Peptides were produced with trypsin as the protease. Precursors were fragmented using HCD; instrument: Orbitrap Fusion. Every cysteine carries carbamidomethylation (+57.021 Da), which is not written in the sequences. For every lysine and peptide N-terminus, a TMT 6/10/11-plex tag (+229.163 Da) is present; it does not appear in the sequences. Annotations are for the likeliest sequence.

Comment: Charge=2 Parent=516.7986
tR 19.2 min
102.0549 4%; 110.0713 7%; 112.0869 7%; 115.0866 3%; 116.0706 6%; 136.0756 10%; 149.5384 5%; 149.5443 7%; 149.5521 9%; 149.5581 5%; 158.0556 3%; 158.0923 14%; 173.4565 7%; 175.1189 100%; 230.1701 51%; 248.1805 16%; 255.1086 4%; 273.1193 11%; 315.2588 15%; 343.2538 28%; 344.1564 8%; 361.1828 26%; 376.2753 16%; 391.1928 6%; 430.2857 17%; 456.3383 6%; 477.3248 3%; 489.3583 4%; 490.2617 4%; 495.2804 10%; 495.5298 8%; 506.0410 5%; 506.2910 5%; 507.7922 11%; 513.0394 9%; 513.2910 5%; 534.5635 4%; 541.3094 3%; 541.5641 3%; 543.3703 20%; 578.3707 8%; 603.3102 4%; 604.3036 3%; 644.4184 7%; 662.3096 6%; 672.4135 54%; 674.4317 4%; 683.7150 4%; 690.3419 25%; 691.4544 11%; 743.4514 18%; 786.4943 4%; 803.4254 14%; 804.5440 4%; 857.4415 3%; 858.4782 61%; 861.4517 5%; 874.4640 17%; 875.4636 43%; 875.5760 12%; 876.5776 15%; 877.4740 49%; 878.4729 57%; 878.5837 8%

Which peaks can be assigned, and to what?
* 175.1189 = y1
* 361.1828 = y3
* 603.3102 = y5
* 690.3419 = y6
* 343.2538 = b1
* 430.2857 = b2
* 543.3703 = b3
* 672.4135 = b4
* 743.4514 = b5
* 858.4782 = b6
* 158.0923 = y1-NH3
* 273.1193 = y2-NH3
* 344.1564 = y3-NH3
* 315.2588 = a1
* 644.4184 = a4
* 507.7922 = p-H2O^2
* 102.0549 = immonium E
* 112.0869 = immonium R-NH3
* 230.1701 = whole tag

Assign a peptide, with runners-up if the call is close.
LSLEADR (firm)